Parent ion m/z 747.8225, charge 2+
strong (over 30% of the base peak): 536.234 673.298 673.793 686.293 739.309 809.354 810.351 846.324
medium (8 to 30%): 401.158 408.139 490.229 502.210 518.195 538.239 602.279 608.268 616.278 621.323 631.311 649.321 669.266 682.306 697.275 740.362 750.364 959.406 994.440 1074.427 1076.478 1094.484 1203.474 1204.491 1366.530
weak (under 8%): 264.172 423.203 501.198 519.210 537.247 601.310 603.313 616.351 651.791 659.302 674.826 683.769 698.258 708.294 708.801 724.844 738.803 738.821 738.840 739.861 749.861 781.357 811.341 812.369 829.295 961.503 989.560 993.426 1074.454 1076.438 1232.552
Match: KYEDIC[Carbamidomethyl]PSTHNM - very high, 99%
Chemical formula: C62H95N17O22S2
Calculated mass: 1493.6279 Da
Precursor error: +1.7 ppm
Matched intensity: 65%
Bond coverage: 10 of 11
Ion assignments: {"264.172": "a2+", "401.158": "y3+", "408.139": "int(YED)", "502.210": "y4+", "518.195": "int(EDIC[Carbamidomethyl])", "519.210": "b4-NH3+", "536.234": "b4+", "616.278": "b10++", "621.323": "a5+", "631.311": "b5-H2O+", "649.321": "b5+", "669.266": "y6-NH3+", "673.298": "b11++", "683.769": "y11++", "686.293": "y6+", "738.821": "prec-H2O++", "739.309": "prec-NH3++", "781.357": "a6+", "809.354": "b6+", "810.351": "b6+ iso1", "829.295": "y7-NH3+", "846.324": "y7+", "959.406": "y8+", "993.426": "b8+", "1074.427": "y9+", "1076.478": "b9-H2O+", "1094.484": "b9+", "1203.474": "y10+", "1366.530": "y11+"}

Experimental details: Sample source (organism): Adineta vaga. Sample conditions: material: whole animal soluble protein extract. Digestion of the proteins employed trypsin. Acquisition was done on timsTOF Pro.